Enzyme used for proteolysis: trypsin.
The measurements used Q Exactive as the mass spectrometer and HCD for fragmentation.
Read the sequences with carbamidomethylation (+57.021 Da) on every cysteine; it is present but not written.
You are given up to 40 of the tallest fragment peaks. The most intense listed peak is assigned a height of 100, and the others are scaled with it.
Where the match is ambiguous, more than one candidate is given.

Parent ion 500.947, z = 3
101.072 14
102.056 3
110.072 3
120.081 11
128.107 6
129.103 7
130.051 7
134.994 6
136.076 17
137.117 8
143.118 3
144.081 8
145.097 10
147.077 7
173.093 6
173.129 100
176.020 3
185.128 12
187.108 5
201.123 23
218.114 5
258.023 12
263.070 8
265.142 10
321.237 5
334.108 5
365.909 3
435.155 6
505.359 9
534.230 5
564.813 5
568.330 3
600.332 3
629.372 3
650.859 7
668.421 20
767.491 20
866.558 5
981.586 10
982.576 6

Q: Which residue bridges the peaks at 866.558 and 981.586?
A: The step is 115.028; aspartate (D) has residue mass 115.027 and matches it.

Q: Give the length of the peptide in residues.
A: It contains 13 residues.

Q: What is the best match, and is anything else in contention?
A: {"TVTAM(ox)DVVYALK(+8)R(+10)": "99%"}

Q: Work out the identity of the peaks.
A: 136.08 immonium Y | 145.10 internal TA-CO | 173.09 internal TA | 173.13 a2+ | 185.13 y1+ | 201.12 b2+ | 263.07 internal M(ox)D | 321.24 y2+ | 334.11 internal AM(ox)D | 435.16 internal TAM(ox)D | 505.36 y4+ | 564.81 y9++ | 568.33 y10-CH4SO++ | 600.33 y10++ | 650.86 y11++ | 668.42 y5+ | 767.49 y6+ | 866.56 y7+ | 981.59 y8+

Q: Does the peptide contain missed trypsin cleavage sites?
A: No.

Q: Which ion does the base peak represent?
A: m/z 173.129 is due to a2+, that is, the first 2 residues (TV), charge 1+, minus CO.